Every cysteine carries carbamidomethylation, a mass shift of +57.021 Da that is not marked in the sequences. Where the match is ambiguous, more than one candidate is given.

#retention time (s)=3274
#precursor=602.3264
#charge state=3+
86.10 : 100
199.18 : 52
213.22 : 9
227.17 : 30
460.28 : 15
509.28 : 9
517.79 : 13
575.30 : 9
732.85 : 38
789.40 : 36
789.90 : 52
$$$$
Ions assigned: 460.28 = y8²⁺, 517.79 = y9²⁺ +D, 575.30 = y10²⁺ +D, 732.85 = y13²⁺ +AED, 789.40 = y14²⁺ +L, 227.17 = b2 +IL, 199.18 = a2, 86.10 = L/I immonium, 789.90 = y14²⁺ isotope
Peptide: ILLAEDDDSLRGFLAR picked at isotope +1
Est. probability: 0.90
Close rivals: -
PTMs: none
Theoretical neutral mass: 1802.9527 Da
Share of listed intensity explained: 95%
Backbone bonds with an ion: 5 of 15
Observed mass: 1803.957 Da (M+1 peak)

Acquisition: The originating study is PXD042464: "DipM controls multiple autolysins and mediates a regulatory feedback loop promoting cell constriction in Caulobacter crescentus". This sample is of Caulobacter vibrioides origin. The protease here was trypsin. Fragmentation was carried out by HCD, with Q Exactive Plus as the instrument.